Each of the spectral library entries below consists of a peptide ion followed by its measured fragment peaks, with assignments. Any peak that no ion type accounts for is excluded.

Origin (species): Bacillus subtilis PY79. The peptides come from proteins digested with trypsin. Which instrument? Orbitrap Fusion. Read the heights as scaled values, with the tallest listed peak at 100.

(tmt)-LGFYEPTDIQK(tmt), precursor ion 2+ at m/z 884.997
120.081:3(imm F) 136.076:7(imm Y) 230.171:100(intact tag) 293.114:2(int(YE)) 296.125:4(int(PTD-H2O))
314.136:12(int(PTD)) 315.260:22(a1) 343.255:23(b1) 372.282:2(a2) 376.277:26(y1)
400.277:27(b2) 427.220:4(int(PTDI)) 487.310:5(y2-NH3) 504.336:19(y2) 519.351:29(a3)
547.346:36(b3) 555.279:3(int(PTDIQ)) 617.420:29(y3) 682.415:21(a4) 710.410:28(b4)
732.447:8(y4) 811.457:19(a5) 833.496:4(y5) 839.452:38(b5) 912.536:2(y6-H2O)
930.548:37(y6) 936.505:3(b6) 1037.549:2(b7) 1041.579:4(y7-H2O) 1059.590:5(y7)
1134.568:3(b8-H2O) 1152.579:34(b8) 1222.652:5(y8) 1265.665:2(b9) 1393.720:3(b10)
1426.745:4(y10)
Match probability: 0.99

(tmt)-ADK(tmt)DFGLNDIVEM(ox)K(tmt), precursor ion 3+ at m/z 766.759
230.171:45(intact tag) 273.213:4(a1) 376.276:26(y1) 416.235:8(b2) 459.314:14(y2-CH4SO)
588.357:13(y3-CH4SO) 687.425:15(y4-CH4SO) 800.509:7(y5-CH4SO) 888.518:37(b4) 915.533:3(y6-CH4SO)
1035.590:6(b5) 1092.611:14(b6) 1177.703:8(a7) 1205.697:7(b7) 1319.730:11(b8)
1417.744:6(b9-NH3) 1434.764:100(b9) 1519.853:4(a10) 1547.849:8(b10)
Match probability: 0.99

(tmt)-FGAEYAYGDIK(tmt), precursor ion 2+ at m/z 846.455
120.081:4(imm F) 136.076:8(imm Y) 230.171:100(intact tag) 336.120:3(int(YGD)) 349.245:15(a1)
376.277:35(y1) 377.240:14(b1) 434.262:20(b2) 477.304:14(a3) 489.362:43(y2)
505.299:21(b3) 604.389:4(y3) 606.347:19(a4) 634.342:50(b4) 661.411:13(y4)
769.411:17(a5) 797.406:32(b5) 824.474:15(y5) 840.448:7(a6) 868.443:25(b6)
895.511:10(y6) 1003.511:4(a7) 1031.507:9(b7) 1058.573:8(y7) 1088.528:3(b8)
1187.618:3(y8) 1203.554:31(b9) 1315.672:4(y10) 1316.652:3(b10)
Match probability: 0.99